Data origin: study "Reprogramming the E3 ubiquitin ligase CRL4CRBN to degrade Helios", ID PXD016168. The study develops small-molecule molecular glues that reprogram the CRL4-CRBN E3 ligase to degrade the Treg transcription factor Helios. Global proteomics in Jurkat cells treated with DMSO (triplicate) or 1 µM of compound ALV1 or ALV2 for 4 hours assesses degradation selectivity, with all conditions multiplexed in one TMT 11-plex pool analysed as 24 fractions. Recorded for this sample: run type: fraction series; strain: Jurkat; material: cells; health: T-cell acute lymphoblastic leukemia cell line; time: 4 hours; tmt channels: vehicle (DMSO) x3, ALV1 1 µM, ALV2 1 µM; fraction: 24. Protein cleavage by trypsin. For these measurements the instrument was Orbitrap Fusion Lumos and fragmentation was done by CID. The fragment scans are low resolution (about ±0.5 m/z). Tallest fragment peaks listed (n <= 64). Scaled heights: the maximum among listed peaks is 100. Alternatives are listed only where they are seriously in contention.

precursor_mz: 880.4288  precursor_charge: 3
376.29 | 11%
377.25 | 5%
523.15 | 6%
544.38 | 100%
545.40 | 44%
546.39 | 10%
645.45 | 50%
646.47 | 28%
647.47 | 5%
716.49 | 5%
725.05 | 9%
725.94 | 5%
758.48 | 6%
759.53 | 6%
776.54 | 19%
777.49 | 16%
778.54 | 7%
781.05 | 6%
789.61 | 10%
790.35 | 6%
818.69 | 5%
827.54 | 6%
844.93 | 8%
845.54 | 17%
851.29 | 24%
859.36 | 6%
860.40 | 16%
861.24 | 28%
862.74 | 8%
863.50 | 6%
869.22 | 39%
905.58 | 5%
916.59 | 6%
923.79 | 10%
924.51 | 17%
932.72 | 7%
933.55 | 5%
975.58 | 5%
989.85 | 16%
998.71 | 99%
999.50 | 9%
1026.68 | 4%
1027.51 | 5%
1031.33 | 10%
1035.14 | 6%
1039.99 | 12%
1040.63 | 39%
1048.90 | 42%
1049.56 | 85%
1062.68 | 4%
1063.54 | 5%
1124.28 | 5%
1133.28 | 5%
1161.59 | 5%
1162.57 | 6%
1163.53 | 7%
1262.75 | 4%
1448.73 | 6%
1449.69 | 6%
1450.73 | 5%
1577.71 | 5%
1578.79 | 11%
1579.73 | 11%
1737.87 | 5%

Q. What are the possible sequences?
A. [+229.1629]-ASWASENGETDAEGTQMTPAK[+229.1629] (99%)

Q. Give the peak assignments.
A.
y1+ 376.29
y3+ 544.38
y3+ isotope 545.40
y4+ 645.45
b12++ 725.05
y5-H2O+ 758.48
y5+ 776.54
b13++ 789.61
b15-H2O++ 859.36
b7+ 975.58
b18++ 1048.90
y8+ 1062.68
b9+ 1161.59
b12+ 1448.73
b12+ isotope 1449.69
b13+ 1577.71

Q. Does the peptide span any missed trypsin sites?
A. Missed cleavages: none.

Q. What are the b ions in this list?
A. b7, b9, b12, b13 and b18.

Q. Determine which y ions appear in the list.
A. y1, y3, y4, y5 and y8.